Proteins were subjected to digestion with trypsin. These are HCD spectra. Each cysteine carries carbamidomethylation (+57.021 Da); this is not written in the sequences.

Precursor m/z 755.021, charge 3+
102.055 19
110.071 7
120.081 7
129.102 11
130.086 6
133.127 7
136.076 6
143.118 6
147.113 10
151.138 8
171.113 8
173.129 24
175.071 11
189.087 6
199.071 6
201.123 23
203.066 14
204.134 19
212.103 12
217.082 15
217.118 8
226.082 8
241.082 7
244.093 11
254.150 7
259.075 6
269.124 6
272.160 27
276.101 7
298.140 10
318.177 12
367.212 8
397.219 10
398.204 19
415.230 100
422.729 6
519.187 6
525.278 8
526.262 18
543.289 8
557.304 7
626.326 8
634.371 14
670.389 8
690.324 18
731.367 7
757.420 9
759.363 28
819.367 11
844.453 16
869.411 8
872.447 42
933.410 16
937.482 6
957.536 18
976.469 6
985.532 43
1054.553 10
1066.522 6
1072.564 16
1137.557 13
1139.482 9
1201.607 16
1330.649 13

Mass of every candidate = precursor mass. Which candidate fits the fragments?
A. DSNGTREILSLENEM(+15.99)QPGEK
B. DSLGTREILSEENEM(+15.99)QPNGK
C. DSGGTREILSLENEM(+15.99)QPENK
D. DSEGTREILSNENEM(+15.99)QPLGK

B (DSLGTREILSEENEM(+15.99)QPNGK). How many b and y ions does each candidate match? 2 for A, 15 for B, 2 for C and 3 for D.

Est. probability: 99%
What each peak is:
mz,ion
102.055,immonium E
129.102,y(1)-H2O
130.086,y(1)-NH3
143.118,int(LG-CO)
147.113,y(1)
171.113,int(LG)
173.129,int(SL-CO)
175.071,a(2)
189.087,int(SE-CO)
199.071,int(SE-H2O)
201.123,int(SL)
203.066,b(2)
204.134,y(2)
212.103,int(PN)
217.082,int(SE)
226.082,int(EN-H2O)
244.093,int(EN)
254.150,int(LGT-H2O)
269.124,int(PNG)
272.160,int(LGT)
276.101,int(M(+15.99)Q)
298.140,b(3)-H2O
318.177,y(3)
397.219,y(4)-H2O
398.204,y(4)-NH3
415.230,y(4)
519.187,int(NEM(+15.99)Q)
526.262,y(5)-NH3
543.289,y(5)
626.326,y(6)-CH4SO
690.324,y(6)
731.367,a(7)
759.363,b(7)
819.367,y(7)
844.453,a(8)
869.411,y(8)-CH4SO
872.447,b(8)
933.410,y(8)
957.536,a(9)
985.532,b(9)
1054.553,b(10)-H2O
1072.564,b(10)
1201.607,b(11)
1330.649,b(12)